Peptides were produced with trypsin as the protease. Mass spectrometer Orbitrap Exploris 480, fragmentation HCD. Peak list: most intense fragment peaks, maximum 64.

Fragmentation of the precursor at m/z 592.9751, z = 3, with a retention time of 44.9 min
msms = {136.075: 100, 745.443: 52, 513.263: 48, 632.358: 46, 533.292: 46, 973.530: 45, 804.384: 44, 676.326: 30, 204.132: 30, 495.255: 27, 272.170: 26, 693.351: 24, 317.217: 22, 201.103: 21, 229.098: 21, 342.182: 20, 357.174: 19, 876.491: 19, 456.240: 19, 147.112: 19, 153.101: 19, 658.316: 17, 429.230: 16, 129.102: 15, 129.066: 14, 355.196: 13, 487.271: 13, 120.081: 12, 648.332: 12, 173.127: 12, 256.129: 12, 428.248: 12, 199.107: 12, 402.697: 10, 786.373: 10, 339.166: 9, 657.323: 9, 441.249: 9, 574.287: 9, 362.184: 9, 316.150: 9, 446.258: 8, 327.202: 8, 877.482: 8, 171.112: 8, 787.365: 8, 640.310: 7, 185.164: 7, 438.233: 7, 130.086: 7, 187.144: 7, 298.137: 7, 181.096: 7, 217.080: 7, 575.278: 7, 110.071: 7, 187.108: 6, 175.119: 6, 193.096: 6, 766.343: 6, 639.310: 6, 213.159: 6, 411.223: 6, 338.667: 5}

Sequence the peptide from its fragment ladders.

For precursor m/z 592.9751 and charge 3+: neutral mass 1775.903 Da.

y ions read from the C-terminal end; the starting point is water plus a proton (19.018):
y1 147.112: +128.094 = K
y2 204.132: +57.020 = G
y3 317.217: +113.085 = L/I
y4 446.258: +129.041 = E
y5 533.292: +87.034 = S
y6 632.358: +99.066 = V
y7 745.443: +113.085 = L/I
y9 973.530: +228.087 = a gap that may be M + P, or N + N (this step gives no order)
Subtract the last y ion from the whole peptide (MH+): 803.38 = a stretch that the mass alone does not identify

b ladder from the N-terminus, baseline proton = 1.007:
b2 199.107: +198.100 = a gap that may be P + T (this step gives no order)
b4 357.174: +158.067 = a gap that may be A + S, or G + T (this step gives no order)
b5 456.240: +99.066 = V
b6 513.263: +57.023 = G
b7 676.326: +163.063 = Y
b8 804.384: +128.058 = Q

Result: [gap 198.100][gap 158.067]VGYQ[gap 228.087]LVSELGK, incomplete where a mass is shown. Mass does not tell L from I, so L stands for either.

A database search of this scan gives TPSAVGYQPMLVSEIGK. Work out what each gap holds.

The gap of 198.100 is TP, calculated 198.100.
The gap of 158.067 is SA, calculated 158.069.
The gap of 228.087 is PM, calculated 228.093.
Peptide mass: 1775.913 Da (calculated).

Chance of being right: 98%
Marked peaks:
129.102 y1-H2O
130.086 y1-NH3
136.075 imm. Y
147.112 y1
171.112 a2
181.096 b2-H2O
185.164 int LV-CO
187.108 y2-NH3
199.107 b2
201.103 int PM-CO
204.132 y2
213.159 int LV
217.080 int SE
229.098 int PM
256.129 int PSA
298.137 int VSE-H2O
316.150 int VSE
317.217 y3
339.166 b4-H2O
342.182 int PML
355.196 int PSAV
357.174 b4
428.248 y4-H2O
429.230 y4-NH3
438.233 b5-H2O
441.249 int PMLV
446.258 y4
456.240 b5
487.271 y9++
495.255 b6-H2O
513.263 b6
533.292 y5
575.278 int PSAVGY
632.358 y6
648.332 a7
657.323 int PMLVSE
658.316 b7-H2O
676.326 b7
745.443 y7
786.373 b8-H2O
787.365 b8-NH3
804.384 b8
973.530 y9